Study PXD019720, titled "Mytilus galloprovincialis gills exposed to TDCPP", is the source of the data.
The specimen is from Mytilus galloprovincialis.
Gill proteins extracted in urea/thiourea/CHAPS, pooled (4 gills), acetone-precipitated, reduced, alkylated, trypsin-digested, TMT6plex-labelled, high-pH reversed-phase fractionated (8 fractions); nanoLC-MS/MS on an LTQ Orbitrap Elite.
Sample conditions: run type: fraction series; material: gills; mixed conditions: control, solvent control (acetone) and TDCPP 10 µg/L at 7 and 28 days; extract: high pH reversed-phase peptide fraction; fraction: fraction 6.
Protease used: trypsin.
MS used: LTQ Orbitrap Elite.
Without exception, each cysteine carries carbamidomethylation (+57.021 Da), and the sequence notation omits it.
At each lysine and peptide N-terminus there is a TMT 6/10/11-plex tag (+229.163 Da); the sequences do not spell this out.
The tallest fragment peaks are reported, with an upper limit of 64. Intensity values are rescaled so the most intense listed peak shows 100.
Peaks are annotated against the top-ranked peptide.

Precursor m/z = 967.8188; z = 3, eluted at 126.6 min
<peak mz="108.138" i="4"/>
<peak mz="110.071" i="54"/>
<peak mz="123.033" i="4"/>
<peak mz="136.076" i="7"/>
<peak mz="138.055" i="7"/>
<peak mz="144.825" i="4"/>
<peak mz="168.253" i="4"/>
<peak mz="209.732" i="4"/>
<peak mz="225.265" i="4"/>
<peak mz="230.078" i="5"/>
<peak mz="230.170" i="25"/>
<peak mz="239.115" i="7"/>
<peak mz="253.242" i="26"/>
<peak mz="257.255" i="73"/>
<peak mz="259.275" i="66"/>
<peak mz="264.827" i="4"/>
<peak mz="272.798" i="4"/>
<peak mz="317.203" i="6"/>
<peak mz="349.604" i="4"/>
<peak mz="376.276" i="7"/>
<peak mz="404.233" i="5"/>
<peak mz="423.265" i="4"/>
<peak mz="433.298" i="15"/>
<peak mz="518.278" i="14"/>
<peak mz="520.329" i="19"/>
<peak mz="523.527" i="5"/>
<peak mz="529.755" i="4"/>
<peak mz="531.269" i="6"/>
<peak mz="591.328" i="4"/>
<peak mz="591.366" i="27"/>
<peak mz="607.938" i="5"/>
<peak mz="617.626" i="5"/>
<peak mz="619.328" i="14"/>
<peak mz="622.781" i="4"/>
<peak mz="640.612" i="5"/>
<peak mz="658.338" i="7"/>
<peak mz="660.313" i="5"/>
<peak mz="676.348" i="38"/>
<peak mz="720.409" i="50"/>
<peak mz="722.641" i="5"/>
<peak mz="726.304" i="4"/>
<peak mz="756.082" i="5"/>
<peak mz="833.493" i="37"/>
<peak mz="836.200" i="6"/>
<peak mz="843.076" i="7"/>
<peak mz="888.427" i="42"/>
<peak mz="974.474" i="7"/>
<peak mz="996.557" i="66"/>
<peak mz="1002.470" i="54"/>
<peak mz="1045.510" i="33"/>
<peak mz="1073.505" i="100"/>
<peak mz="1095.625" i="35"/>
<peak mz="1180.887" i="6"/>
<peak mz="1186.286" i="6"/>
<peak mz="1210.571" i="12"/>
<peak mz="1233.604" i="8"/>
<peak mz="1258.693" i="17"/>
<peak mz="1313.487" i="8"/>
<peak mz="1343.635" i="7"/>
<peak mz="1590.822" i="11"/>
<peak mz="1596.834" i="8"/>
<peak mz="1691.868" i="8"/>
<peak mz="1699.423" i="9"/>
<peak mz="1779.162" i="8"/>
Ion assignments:
110.071 → immonium H
136.076 → immonium Y
230.078 → int(DN)
230.170 → tag ion
239.115 → int(HT)
317.203 → b1
376.276 → y1
404.233 → b2
433.298 → y2
518.278 → b3
520.329 → y3
591.328 → a4
591.366 → y4
619.328 → b4
658.338 → b5-H2O
676.348 → b5
720.409 → y5
833.493 → y6
888.427 → b7
974.474 → a8
996.557 → y7
1002.470 → b8
1045.510 → a9
1073.505 → b9
1095.625 → y8
1210.571 → b10
1258.693 → y9
1590.822 → y12
1691.868 → y13
Call: SSNTGPDNAHTGFQYVYIEASGK 99%
Molecular formula: C122[13C]8H195N31[15N]2O42; Theoretical neutral mass: 2900.4346 Da; Error: -0.0 ppm; Intensity explained: 68%; Cleavages seen: 19 of 22; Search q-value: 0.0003; Species: Mytilus galloprovincialis; Measured neutral mass: 2900.435 Da; Stretches of unproven order: P6-D7, G12-Q14